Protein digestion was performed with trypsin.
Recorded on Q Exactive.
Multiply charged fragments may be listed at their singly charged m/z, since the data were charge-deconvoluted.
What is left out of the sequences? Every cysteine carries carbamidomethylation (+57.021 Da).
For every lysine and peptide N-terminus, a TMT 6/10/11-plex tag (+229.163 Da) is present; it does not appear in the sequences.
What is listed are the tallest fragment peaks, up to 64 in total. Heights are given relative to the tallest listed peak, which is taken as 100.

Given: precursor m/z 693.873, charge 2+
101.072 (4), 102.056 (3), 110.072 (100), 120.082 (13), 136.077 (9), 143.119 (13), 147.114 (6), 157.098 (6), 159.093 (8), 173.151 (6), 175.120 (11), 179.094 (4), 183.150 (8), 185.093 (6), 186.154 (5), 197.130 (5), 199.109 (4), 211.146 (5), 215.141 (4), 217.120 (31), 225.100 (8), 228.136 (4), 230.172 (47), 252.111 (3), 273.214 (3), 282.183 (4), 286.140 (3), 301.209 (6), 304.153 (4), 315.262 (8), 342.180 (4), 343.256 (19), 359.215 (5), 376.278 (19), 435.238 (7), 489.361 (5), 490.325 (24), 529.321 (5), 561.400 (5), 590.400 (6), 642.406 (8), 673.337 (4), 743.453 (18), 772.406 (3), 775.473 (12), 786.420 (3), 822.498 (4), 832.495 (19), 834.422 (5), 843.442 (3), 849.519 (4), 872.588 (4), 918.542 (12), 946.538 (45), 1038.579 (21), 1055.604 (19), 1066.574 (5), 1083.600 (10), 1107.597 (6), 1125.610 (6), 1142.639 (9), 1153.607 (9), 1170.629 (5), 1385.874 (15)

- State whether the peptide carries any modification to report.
  None to report.

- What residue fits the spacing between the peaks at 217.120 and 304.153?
  Measured gap 87.033 versus residue mass 87.032: a match to serine (S).

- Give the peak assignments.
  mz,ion
102.056,y1-H2O
110.072,imm. H
120.082,imm. F
157.098,int. SP-CO
159.093,imm. W
185.093,int. SP
199.109,y2-H2O
217.120,y2
225.100,int. HS
230.172,tag ion
252.111,int. NH
286.140,y3-H2O
304.153,y3
315.262,a1
343.256,b1
490.325,b2
561.400,a3
775.473,b4
832.495,b5
918.542,a6
946.538,b6
1055.604,a7
1066.574,b7-NH3
1083.600,b7
1142.639,a8
1153.607,b8-NH3
1170.629,b8

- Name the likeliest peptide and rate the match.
  LFVWGNHSPT
How sure: 99%

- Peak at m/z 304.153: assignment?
  The ion at m/z 304.153 is y3, corresponding to the last 3 residues (SPT), charge 1+.

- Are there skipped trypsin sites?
  The peptide contains none.

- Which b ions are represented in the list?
  b1, b2, b4, b5, b6, b7 and b8.

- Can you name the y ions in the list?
  y2 and y3.